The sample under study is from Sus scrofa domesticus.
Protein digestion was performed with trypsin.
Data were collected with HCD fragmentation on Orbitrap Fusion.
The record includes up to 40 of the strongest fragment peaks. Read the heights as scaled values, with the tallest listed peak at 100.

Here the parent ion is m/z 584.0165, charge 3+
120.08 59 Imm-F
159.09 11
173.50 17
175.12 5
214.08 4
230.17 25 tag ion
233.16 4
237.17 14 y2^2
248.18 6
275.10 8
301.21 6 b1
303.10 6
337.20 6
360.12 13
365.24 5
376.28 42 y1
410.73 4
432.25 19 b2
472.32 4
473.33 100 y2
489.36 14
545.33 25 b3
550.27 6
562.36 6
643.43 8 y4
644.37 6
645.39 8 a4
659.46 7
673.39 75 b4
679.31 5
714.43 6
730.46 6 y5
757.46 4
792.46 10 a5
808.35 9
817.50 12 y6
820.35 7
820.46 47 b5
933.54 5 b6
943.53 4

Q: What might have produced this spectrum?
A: [+229.1629]-AMLQFISSGLPK[+229.1629] (high, 99%)

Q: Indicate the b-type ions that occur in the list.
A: b1, b2, b3, b4, b5 and b6.